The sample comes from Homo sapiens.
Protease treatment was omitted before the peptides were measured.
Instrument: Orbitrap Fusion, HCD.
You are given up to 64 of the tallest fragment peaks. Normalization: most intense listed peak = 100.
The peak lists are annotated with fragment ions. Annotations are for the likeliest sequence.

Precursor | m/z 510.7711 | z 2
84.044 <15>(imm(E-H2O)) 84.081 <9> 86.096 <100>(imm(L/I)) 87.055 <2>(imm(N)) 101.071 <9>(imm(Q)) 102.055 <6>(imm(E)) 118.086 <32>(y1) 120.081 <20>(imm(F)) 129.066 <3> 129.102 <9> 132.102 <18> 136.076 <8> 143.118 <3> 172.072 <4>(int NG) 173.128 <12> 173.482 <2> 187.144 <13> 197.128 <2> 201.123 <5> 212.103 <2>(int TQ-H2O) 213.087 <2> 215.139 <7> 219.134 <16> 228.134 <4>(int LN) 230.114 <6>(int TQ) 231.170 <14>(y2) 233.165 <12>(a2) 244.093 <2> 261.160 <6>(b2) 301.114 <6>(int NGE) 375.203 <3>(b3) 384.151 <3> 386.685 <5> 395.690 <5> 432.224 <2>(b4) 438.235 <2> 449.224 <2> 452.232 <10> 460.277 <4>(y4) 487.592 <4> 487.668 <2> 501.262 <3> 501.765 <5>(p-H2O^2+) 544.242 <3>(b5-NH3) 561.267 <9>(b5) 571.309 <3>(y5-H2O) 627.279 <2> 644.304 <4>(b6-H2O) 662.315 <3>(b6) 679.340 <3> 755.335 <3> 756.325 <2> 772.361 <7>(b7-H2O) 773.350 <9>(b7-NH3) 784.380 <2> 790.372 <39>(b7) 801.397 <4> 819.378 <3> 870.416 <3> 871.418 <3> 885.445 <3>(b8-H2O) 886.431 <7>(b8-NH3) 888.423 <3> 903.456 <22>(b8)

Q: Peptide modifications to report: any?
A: Modifications to report: none.

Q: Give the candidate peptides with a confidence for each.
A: FLNGETQIV
Match probability: 0.99

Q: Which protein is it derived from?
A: Calcium-dependent secretion activator 2 (CADPS2, Q86UW7), residues 129 to 137.

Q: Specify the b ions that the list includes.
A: b2, b3, b4, b5, b6, b7 and b8.